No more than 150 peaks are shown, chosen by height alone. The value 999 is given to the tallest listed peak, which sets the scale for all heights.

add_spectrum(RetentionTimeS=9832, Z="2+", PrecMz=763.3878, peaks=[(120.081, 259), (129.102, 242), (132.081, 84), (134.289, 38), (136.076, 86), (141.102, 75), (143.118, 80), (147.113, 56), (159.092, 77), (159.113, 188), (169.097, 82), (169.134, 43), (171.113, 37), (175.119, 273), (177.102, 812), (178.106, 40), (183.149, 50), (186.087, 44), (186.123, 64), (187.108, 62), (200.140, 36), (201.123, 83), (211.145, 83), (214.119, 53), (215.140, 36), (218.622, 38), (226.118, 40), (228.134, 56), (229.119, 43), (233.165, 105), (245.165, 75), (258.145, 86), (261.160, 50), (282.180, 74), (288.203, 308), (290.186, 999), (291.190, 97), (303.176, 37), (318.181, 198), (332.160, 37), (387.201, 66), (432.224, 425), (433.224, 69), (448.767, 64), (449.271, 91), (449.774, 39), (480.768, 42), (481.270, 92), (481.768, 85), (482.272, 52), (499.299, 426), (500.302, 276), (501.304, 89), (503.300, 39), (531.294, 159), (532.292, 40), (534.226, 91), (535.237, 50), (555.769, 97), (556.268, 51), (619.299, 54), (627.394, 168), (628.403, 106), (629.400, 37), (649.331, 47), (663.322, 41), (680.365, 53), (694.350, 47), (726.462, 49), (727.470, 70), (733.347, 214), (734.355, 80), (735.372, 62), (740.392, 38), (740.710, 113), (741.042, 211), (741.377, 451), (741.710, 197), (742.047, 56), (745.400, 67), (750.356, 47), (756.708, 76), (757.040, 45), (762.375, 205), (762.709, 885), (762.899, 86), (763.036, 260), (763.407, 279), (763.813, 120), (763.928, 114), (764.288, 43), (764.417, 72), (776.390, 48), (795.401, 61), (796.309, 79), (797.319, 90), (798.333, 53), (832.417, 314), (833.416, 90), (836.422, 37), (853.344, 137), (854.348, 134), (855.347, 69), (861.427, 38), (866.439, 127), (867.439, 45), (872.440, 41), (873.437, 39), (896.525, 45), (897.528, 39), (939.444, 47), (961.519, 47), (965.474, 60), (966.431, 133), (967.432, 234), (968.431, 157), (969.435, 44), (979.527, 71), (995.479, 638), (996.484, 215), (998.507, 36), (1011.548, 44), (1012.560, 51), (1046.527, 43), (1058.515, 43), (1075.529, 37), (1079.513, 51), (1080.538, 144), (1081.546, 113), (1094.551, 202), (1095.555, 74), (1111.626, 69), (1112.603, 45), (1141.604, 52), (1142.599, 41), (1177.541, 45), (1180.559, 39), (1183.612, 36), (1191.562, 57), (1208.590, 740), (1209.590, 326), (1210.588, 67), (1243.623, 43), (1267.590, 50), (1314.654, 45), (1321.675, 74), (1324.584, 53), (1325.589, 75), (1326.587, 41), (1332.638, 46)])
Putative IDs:
  [+57.0215]-FLNVYVNSEDIR [0.85]
Modifications: carbamidomethylation on the N-terminus | Calculated mass: 1524.7573 Da | Precursor mass error: +2.5 ppm | Observed mass: 1524.761 Da
Peak labels: [(120.08, "imm F"), (136.08, "imm Y"), (175.12, "y1"), (177.10, "a1"), (178.11, "a1 M+1"), (186.12, "internal-NV-CO"), (200.14, "internal-LN-CO"), (201.12, "internal-DI-CO"), (214.12, "internal-NV"), (228.13, "internal-LN"), (229.12, "internal-DI"), (288.20, "y2"), (290.19, "a2"), (291.19, "a2 M+1"), (318.18, "b2"), (432.22, "b3"), (433.22, "b3 M+1"), (503.30, "a4"), (531.29, "b4"), (532.29, "b4 M+1"), (619.30, "y5"), (694.35, "b5"), (733.35, "y6"), (734.36, "y6 M+1"), (776.39, "b6-NH3"), (832.42, "y7"), (833.42, "y7 M+1"), (995.48, "y8"), (996.48, "y8 M+1"), (1094.55, "y9"), (1095.56, "y9 M+1"), (1191.56, "y10-NH3"), (1208.59, "y10"), (1209.59, "y10 M+1"), (1210.59, "y10 M+2"), (1321.68, "y11")]

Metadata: The sample: organism: Synechococcus; treatment: cyanophage infection. The peptides result from digestion with trypsin. The instrument was Q Exactive, and the fragmentation method was HCD.